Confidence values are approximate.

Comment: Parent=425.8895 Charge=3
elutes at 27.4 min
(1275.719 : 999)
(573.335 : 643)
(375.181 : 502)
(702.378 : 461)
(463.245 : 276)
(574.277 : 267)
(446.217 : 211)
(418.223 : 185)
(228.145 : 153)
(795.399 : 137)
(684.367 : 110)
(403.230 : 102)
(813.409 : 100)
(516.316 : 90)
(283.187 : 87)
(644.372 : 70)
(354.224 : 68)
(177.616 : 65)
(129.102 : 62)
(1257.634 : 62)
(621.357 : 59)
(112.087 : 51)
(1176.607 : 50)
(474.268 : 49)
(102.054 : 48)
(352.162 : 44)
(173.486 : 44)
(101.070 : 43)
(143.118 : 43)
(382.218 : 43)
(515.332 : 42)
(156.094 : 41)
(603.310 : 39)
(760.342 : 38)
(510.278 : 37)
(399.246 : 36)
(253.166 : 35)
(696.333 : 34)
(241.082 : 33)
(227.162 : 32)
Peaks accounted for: {"403.230": "y3 +REV", "516.316": "y4 +L", "573.335": "y5 +G", "702.378": "y6 +E", "228.145": "b2 +RA", "375.181": "b3 +M[+15.9949]", "446.217": "b4 +A", "574.277": "b5 +Q", "352.162": "b6++ +E", "760.342": "b7 +G", "684.367": "y6-H2O", "813.409": "y7-NH3", "382.218": "b4-CH4SO", "510.278": "b5-CH4SO", "418.223": "a4", "101.070": "imm(Q)", "102.054": "imm(E)", "112.087": "imm(R-NH3)"}
First choice: RAM[+15.9949]AQEGLREV
Estimated probability: 0.99
PTMs: oxidation on M3
Formula: C51H90N18O18S
Monoisotopic mass: 1274.6401 Da
Bond coverage: 7 of 10
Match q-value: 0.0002
Source protein: Nck-associated protein 1-like (NCKAP1L, P55160)
Residues: 918-928
Organism: Homo sapiens
Precursor neutral mass: 1274.647 Da

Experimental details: Organism(s): Homo sapiens. Sample details: run type: fraction series; strain: SK-N-MC expressing HLA-A*02:01; material: cells; health: Ewing sarcoma; treatment: untreated; extract: HLA class I peptides (bb7.2 immunoprecipitation); fraction: 4. These peptides were analyzed without prior protease digestion. MS used: Orbitrap Fusion.